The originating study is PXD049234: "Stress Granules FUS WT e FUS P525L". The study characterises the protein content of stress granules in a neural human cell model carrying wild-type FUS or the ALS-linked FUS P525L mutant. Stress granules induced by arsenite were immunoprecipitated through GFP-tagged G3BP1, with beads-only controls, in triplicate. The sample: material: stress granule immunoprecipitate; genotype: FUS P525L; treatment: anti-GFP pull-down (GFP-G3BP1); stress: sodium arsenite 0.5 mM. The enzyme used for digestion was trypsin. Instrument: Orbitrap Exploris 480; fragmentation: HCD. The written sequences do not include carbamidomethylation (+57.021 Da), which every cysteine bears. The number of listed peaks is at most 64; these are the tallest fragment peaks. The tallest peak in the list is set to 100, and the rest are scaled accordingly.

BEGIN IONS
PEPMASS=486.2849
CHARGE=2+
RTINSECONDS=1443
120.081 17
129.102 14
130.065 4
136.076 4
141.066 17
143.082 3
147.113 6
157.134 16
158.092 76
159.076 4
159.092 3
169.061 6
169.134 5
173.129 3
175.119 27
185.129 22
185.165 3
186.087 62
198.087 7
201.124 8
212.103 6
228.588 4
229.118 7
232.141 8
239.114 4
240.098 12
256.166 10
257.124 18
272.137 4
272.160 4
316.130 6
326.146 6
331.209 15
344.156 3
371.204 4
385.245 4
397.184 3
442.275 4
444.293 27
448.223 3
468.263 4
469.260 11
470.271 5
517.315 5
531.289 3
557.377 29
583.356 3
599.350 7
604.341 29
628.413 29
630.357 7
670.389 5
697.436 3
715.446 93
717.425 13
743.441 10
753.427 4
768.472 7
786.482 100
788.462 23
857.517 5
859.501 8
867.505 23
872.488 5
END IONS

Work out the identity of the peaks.
* 141.066 = int AS-H2O
* 143.082 = int AA
* 157.134 = int AL-CO
* 158.092 = a2
* 159.076 = int AS
* 169.061 = b2-NH3
* 175.119 = y1
* 185.129 = int AL
* 186.087 = b2
* 232.141 = y2
* 239.114 = b3-H2O
* 240.098 = b3-NH3
* 257.124 = b3
* 272.160 = int SAL
* 326.146 = b4-H2O
* 331.209 = y3
* 344.156 = b4
* 385.245 = int SALL
* 397.184 = b5-H2O
* 444.293 = y4
* 557.377 = y5
* 628.413 = y6
* 697.436 = y7-H2O
* 715.446 = y7
* 768.472 = y8-H2O
* 786.482 = y8
* 857.517 = y9

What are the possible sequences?
NAASALLVGR - high

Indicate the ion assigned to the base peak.
At m/z 786.482 the ion is y8, which denotes the last 8 residues (ASALLVGR), charge 1+.